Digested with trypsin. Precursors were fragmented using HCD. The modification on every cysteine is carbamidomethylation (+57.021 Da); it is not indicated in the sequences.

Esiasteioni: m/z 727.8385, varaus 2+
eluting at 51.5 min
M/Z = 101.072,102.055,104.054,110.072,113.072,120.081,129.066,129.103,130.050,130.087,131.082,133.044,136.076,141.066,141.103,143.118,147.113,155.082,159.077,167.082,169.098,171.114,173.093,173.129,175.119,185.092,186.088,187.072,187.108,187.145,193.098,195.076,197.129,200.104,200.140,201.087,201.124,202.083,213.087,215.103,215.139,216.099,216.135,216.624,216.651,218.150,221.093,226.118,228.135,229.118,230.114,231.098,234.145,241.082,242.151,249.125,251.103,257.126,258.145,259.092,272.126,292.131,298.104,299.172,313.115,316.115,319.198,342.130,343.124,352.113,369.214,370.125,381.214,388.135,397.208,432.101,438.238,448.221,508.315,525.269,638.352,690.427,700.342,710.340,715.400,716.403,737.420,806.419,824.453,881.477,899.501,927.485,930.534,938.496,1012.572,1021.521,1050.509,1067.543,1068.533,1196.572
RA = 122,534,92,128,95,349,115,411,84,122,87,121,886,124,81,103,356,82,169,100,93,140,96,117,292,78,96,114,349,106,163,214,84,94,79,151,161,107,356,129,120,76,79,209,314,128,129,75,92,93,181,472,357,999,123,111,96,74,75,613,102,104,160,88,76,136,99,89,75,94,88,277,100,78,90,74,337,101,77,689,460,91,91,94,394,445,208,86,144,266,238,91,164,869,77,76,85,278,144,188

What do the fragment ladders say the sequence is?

The precursor ion at m/z 727.8385 carries charge 2+, so its neutral mass is 1453.662 Da.

Stepping through the y ions from the C-terminus, beginning from water plus a proton (19.018):
y1 147.113: +128.095 = K
y2 234.145: +87.032 = S
y3 381.214: +147.069 = F
y4 438.238: +57.024 = G
y5 525.269: +87.031 = S
y6 638.352: +113.083 = L/I
y7 737.420: +99.068 = V
y8 824.453: +87.033 = S
y9 881.477: +57.024 = G
y10 938.496: +57.019 = G
y11 1067.543: +129.047 = E
y12 1196.572: +129.029 = E
Taking the last y ion from MH+ leaves 258.10 = a mass that would fit E + E

With a proton (1.007) as the starting point, the b ladder from the N-terminus reads:
b2 259.092: +258.085 = a mass that would fit E + E
b3 388.135: +129.043 = E

Sequence with mass gaps: <258.085>EEGGSVLSGFSK. Each L may be isoleucine.

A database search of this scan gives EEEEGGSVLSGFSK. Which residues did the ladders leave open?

Gap 258.085 -> EE (258.085)
The whole peptide comes to 1453.657 Da, against 1453.662 measured.

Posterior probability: 0.99
Peak labels: 241.082 b2-H2O | 938.496 y10 | 525.269 y5 | 259.092 b2 | 102.055 a1 | 231.098 a2 | 638.352 y6 | 129.103 y1-H2O | 234.145 y2 | 147.113 y1 | 120.081 immonium F | 187.108 internal SV | 438.238 y4 | 1067.543 y11 | 370.125 b3-H2O | 881.477 y9 | 737.420 y7 | 1196.572 y12 | 159.077 internal EG-CO | 201.124 internal LS | 298.104 internal EEG-H2O | 824.453 y8 | 316.115 internal EEG | 130.087 y1-NH3 | 173.129 internal LS-CO | 187.072 internal EG | 202.083 internal GGS | 292.131 internal SGF | 381.214 y3 | 169.098 internal SV-H2O | 369.214 y7++ | 1050.509 y11-NH3 | 216.135 y2-H2O | 388.135 b3 | 258.145 internal LSG